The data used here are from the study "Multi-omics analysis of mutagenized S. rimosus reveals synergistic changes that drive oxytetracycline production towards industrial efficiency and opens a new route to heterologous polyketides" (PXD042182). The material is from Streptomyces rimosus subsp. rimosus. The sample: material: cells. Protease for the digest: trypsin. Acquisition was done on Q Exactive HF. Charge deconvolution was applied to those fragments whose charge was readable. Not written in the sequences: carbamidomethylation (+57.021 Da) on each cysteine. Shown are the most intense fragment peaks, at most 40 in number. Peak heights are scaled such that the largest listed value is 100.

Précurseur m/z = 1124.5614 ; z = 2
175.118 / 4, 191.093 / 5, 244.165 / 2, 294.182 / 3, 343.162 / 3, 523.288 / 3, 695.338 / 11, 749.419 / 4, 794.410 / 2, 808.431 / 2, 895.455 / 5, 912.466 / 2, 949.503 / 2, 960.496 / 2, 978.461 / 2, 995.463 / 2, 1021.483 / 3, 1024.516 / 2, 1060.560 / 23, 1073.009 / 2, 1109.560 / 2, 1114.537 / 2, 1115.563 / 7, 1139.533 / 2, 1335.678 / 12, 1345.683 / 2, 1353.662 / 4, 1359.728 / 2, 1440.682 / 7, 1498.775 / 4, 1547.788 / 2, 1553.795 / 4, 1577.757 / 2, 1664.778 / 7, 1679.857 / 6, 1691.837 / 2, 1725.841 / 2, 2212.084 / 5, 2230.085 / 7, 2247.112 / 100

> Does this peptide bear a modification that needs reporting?
The answer is no.

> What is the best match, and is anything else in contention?
- LKQDVSHTDDTITVGDQTFK (prob. 99%)

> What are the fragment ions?
1335.678 → b12-H2O
695.338 → y6
1664.778 → y15
1115.563 → p-H2O^2
1440.682 → y13
895.455 → y8
1553.795 → b14
1353.662 → b12
523.288 → y4
343.162 → internal QDV
294.182 → y2
794.410 → y7
1577.757 → y14
1725.841 → b16
1139.533 → b10
995.463 → y18-NH3^2
1024.516 → b9
808.431 → b7

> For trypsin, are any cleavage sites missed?
Yes; the enzyme missed 1, after K2.

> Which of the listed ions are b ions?
b7, b9, b10, b12, b14 and b16.

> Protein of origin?
Glyceraldehyde-3-phosphate dehydrogenase 2 (gap2, A0ABY3Z951), residues 55 to 74.